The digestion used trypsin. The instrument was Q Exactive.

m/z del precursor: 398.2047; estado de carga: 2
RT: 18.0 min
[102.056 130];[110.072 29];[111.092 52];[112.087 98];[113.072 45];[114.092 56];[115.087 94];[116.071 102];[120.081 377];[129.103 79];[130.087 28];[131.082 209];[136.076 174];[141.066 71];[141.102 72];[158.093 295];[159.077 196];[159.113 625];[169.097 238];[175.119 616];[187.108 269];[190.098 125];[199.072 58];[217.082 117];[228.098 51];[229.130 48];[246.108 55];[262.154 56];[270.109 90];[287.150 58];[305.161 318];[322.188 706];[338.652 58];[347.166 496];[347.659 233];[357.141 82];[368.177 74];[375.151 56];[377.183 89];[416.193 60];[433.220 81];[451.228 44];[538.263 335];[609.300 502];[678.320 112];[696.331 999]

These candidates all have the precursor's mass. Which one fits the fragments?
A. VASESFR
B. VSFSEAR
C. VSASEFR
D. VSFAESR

The answer is C.

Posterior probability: 0.99
Fragment ions: y6 696.33, y2 322.19, a2 159.11, y1 175.12, y5 609.30, imm. F 120.08, y4 538.26, y2-NH3 305.16, y1-NH3 158.09, b2 187.11, b2-H2O 169.10, SA-CO internal 131.08, SA internal 159.08, imm. E 102.06, SE internal 217.08, y6-H2O 678.32, imm. R-NH3 112.09, y3-H2O 433.22, SA-H2O internal 141.07, SE-H2O internal 199.07, SASE internal 375.15, SAS internal 246.11, SAS-H2O internal 228.10, y3 451.23